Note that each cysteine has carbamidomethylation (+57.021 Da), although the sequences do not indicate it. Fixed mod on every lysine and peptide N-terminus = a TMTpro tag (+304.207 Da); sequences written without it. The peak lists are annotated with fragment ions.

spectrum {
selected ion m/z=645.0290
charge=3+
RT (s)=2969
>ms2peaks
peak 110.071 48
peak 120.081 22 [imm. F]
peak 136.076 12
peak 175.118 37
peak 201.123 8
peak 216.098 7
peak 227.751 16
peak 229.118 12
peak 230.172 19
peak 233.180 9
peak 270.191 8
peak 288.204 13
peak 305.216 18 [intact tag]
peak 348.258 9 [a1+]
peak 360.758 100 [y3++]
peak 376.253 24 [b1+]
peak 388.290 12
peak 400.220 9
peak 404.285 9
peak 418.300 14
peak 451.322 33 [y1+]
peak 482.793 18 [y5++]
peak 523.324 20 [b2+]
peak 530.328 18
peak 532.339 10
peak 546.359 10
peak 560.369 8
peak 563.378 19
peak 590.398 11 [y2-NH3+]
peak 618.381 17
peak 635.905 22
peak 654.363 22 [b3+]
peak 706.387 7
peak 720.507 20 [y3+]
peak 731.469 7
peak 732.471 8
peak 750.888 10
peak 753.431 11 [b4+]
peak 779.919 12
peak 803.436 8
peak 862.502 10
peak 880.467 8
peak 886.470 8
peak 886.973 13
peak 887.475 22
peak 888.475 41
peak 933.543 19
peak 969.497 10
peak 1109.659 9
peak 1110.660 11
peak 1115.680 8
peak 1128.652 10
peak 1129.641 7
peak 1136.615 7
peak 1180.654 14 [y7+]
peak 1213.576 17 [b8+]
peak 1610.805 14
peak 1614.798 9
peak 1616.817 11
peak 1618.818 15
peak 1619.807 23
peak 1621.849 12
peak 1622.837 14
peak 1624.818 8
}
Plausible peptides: {"AFMVTDEDIRK": 0.99}
Elemental formula: C73[13C]14H143N17[15N]4O25S | Calculated monoisotopic mass: 1932.0636 Da | Precursor error: +0.8 ppm | Intensity explained: 33% | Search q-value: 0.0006 | Protein match: Methyl-CpG-binding domain protein 3 (MBD3, O95983) | Measured neutral mass: 1932.065 Da | Order taken from the database: T5-D6, E7-D8, I9-R10

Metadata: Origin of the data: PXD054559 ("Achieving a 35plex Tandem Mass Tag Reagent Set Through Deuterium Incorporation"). Source species: Homo sapiens. Proteolysis was carried out with trypsin. Fragmentation by HCD.